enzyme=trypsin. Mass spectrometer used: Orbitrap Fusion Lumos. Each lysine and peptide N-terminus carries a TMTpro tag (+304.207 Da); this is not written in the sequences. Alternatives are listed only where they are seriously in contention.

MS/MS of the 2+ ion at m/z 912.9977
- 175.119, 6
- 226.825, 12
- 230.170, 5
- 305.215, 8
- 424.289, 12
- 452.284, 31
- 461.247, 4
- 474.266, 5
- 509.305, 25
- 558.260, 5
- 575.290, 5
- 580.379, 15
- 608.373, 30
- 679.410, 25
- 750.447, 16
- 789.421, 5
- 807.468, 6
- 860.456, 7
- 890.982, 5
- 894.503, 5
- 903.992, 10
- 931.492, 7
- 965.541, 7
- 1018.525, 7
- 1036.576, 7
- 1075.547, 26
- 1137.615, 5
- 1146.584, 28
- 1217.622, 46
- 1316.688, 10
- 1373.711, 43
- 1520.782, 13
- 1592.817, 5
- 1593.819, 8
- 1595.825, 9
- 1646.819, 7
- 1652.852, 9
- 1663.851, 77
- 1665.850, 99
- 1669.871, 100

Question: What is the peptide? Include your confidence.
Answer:
- FGVAAGSAATLNQGTR - 99%

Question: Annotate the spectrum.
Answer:
mz,ion
175.119,y1
305.215,whole tag
424.289,a1
452.284,b1
461.247,y4
509.305,b2
558.260,y5-NH3
575.290,y5
580.379,a3
608.373,b3
679.410,b4
750.447,b5
789.421,y7
807.468,b6
860.456,y8
894.503,b7
903.992,prec-H2O(2+)
931.492,y9
965.541,b8
1018.525,y10
1036.576,b9
1075.547,y11
1137.615,b10
1146.584,y12
1217.622,y13
1316.688,y14
1373.711,y15

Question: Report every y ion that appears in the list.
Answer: y1, y4, y5, y7, y8, y9, y10, y11, y12, y13, y14 and y15.

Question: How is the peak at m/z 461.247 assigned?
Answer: The ion y4 accounts for m/z 461.247: the last 4 residues (QGTR), charge 1+.

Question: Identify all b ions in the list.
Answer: b1, b2, b3, b4, b5, b6, b7, b8, b9 and b10.